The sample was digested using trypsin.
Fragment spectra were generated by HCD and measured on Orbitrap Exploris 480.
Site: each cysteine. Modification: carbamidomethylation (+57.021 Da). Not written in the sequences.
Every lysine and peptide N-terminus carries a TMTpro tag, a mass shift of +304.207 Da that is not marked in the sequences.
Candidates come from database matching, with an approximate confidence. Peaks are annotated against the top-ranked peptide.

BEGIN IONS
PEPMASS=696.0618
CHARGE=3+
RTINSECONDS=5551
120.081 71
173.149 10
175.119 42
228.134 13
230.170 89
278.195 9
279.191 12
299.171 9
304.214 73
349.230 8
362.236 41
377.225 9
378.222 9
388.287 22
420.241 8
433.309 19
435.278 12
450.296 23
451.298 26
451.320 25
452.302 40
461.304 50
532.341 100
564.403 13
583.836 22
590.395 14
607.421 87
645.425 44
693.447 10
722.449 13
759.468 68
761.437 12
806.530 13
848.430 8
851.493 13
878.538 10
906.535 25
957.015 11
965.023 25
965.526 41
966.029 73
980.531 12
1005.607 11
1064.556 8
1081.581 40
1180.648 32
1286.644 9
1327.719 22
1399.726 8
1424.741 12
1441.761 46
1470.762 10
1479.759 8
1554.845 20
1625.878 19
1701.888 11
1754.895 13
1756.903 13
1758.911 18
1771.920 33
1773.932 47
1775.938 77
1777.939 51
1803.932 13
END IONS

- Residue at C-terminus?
  Arginine [R].

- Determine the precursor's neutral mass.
  Applying (m/z − 1.00728) × 3 yields 2085.164 Da.

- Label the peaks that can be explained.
  175.119 y1+ +R, 607.421 y2+ +K, 304.214 y2++, 722.449 y3+ +D, 851.493 y4+ +E, 980.531 y5+ +E, 1081.581 y6+ +T, 1180.648 y7+ +V, 1327.719 y8+ +F, 1441.761 y9+ +N, 1554.845 y10+ +I, 1625.878 y11+ +A, 362.236 b1+ +G, 461.304 b2+ +V, 532.341 b3+ +A, 645.425 b4+ +I, 759.468 b5+ +N, 906.535 b6+ +F, 1005.607 b7+ +V, 1479.759 b11+, 590.395 y2-NH3+, 1064.556 y6-NH3+, 1424.741 y9-NH3+, 433.309 a2+, 878.538 a6+, 228.134 int(IN), 299.171 int(AIN), 120.081 immonium F

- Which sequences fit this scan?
  #1 GVAINFVTEEDKR, 0.99